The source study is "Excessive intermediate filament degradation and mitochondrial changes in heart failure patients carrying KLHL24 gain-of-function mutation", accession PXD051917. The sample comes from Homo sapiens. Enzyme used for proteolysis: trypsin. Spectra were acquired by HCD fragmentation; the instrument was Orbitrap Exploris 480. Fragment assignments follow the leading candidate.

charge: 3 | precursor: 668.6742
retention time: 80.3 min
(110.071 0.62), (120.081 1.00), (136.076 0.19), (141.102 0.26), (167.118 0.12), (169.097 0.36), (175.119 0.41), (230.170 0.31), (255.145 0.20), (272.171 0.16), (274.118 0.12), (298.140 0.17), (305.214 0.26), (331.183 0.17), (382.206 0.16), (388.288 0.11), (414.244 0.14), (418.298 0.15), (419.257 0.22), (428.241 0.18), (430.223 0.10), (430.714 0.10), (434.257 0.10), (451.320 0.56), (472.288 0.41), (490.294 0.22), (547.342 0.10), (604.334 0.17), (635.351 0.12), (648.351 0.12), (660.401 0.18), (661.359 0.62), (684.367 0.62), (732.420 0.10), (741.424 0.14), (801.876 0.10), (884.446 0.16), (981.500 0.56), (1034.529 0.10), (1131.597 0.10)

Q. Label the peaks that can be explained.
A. {"175.119": "y1 +R", "272.171": "y2 +P", "472.288": "y4 +LS", "684.367": "y6 +PD", "884.446": "y8 +AE", "981.500": "y9 +P", "419.257": "b1 +(tmtpro)-N", "490.294": "b2 +A", "604.334": "b3 +N", "661.359": "b4 +G", "255.145": "y2-NH3", "1034.529": "y10-H2O", "141.102": "int. AP-CO", "169.097": "int. AP", "298.140": "int. PAE", "120.081": "imm(F)", "305.214": "intact tag"}

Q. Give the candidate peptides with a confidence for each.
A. (tmtpro)-NANGFSGAPAEPDLSPR
Match probability: 99%
Alternative assignments: none close

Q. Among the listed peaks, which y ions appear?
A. y1, y2, y4, y6, y8 and y9.

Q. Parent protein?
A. G protein-regulated inducer of neurite outgrowth 3 (GPRIN3, Q6ZVF9), residues 43 to 59.

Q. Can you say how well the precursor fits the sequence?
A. The calculated m/z equals 668.6750; accordingly, the error equals -1.3 ppm.